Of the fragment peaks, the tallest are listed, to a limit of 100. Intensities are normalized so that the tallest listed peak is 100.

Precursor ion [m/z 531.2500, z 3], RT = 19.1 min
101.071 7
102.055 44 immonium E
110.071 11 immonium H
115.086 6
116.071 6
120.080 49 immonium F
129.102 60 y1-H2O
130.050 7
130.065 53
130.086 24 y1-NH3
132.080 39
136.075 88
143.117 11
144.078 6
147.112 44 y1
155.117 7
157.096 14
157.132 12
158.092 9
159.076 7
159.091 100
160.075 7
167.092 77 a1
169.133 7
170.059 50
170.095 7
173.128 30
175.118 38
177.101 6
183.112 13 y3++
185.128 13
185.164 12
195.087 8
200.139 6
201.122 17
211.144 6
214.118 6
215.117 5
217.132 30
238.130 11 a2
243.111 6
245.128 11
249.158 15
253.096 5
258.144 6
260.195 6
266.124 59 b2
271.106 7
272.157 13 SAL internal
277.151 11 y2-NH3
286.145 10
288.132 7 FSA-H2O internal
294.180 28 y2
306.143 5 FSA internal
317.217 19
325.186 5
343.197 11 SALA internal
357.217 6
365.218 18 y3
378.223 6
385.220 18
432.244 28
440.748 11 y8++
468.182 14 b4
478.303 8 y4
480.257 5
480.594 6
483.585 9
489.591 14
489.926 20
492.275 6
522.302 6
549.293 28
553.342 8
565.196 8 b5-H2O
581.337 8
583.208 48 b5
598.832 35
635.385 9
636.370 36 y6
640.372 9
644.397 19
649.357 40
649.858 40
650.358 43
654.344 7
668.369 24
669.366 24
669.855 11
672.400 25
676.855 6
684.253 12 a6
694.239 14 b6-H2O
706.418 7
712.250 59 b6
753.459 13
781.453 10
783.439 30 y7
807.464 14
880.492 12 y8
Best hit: H(cam)ASDDEPFSALAFK (0.55); (cam)-HASDDEPFSALAFK (0.35)
These differ only in where the modification sits.
Measured neutral mass: 1590.728 Da

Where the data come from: The digest was prepared with trypsin. MS/MS on Q Exactive HF, fragmentation by HCD.